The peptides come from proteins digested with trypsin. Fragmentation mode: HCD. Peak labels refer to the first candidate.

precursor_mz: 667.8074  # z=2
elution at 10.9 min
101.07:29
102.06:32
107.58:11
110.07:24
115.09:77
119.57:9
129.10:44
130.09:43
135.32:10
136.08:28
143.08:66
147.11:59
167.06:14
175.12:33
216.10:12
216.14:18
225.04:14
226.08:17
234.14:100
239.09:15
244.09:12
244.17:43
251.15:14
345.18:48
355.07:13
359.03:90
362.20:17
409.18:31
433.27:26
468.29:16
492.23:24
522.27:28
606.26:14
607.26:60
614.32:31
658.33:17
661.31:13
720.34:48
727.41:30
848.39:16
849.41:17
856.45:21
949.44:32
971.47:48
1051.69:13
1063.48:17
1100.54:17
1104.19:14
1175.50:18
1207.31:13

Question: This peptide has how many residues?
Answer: Residue count: 12.

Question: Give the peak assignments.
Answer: 147.11 = y1 +K; 234.14 = y2 +S; 492.23 = y4 +EE; 607.26 = y5 +D; 720.34 = y6 +I; 848.39 = y7 +Q; 949.44 = y8 +T; 1063.48 = y9 +N; 143.08 = b2 +AA; 129.10 = y1-H2O; 130.09 = y1-NH3; 216.14 = y2-H2O; 345.18 = y3-H2O; 1175.50 = y10-NH3; 115.09 = a2; 216.10 = internal NT; 226.08 = internal EN-H2O; 244.09 = internal EN; 101.07 = Q immonium; 102.06 = E immonium

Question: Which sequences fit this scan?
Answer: AAENTQIDEESK
Probability: 99%

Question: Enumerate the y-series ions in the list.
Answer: y1, y2, y4, y5, y6, y7, y8 and y9.

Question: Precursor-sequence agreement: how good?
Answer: The m/z should be 667.8072 in theory, so the error is +0.4 ppm.

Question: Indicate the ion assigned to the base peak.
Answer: That peak, m/z 234.14, is y2: the last 2 residues (SK), charge 1+.